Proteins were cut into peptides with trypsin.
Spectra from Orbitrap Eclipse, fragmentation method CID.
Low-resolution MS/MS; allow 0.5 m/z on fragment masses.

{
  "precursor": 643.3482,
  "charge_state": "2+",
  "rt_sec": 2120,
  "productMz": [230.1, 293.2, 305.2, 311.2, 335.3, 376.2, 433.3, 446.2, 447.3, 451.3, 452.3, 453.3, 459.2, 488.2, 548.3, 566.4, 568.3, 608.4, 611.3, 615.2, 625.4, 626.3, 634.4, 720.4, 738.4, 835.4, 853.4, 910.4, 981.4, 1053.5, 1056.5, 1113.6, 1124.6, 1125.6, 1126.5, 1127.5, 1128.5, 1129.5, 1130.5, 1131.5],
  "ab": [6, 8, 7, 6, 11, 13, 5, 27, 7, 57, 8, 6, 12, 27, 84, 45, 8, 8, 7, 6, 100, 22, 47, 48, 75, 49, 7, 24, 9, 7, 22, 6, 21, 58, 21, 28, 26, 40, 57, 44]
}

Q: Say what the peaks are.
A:
* 451.3 = y1
* 566.4 = y2
* 738.4 = y4
* 853.4 = y5
* 910.4 = y6
* 376.2 = b1
* 548.3 = b3
* 720.4 = b5
* 835.4 = b6
* 634.4 = prec-18^2
* 452.3 = y1 iso1

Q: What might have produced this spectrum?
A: (tmtpro)-AGDGDDK(tmtpro) - secure

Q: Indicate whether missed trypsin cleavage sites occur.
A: No.

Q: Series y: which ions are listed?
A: y1, y2, y4, y5 and y6.